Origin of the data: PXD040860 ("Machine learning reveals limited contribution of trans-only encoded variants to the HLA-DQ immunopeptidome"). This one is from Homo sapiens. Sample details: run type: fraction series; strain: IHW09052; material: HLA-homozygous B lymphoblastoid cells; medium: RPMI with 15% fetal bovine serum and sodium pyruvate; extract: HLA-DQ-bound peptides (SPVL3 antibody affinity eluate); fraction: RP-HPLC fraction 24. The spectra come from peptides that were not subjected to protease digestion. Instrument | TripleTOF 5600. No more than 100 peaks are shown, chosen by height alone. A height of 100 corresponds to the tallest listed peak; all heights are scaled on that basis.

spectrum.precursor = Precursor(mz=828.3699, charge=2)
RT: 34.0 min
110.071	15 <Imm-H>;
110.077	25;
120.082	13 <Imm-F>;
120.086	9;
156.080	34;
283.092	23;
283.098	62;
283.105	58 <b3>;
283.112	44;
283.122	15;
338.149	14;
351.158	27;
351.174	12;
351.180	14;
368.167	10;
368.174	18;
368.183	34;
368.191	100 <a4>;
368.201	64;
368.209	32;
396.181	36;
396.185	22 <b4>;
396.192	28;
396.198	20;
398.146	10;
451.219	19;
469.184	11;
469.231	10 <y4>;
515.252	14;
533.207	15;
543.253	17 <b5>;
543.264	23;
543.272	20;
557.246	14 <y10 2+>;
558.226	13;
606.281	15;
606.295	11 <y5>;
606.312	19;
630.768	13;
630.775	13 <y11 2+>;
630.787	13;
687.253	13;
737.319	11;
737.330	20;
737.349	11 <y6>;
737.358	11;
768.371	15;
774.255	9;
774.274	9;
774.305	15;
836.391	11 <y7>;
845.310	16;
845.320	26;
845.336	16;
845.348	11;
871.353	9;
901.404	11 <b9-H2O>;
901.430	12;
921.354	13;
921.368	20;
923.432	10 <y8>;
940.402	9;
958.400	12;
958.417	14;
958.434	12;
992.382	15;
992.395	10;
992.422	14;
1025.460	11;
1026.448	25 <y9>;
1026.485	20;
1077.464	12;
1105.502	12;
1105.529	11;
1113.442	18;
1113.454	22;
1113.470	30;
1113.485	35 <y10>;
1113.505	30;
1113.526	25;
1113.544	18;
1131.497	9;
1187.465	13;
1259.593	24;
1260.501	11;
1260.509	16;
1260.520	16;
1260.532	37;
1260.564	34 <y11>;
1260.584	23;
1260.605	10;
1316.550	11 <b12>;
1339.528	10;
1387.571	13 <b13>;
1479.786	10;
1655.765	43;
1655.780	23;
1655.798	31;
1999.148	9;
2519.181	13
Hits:
1. (pyro)-QGNIFSCSVMHEALH (99%)
PTMs: cyclisation to pyroglutamate on the N-terminus
Formula: C71H106N20O22S2
Matched intensity: 22%
Cleavages seen: 11 of 14
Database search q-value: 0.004
From protein: Immunoglobulin heavy constant gamma 3 (IGHG3, P01860)
Residues: 349-363
Observed mass: 1654.725 Da
Order not fixed by the main ion series: Q1-N3, L14-H15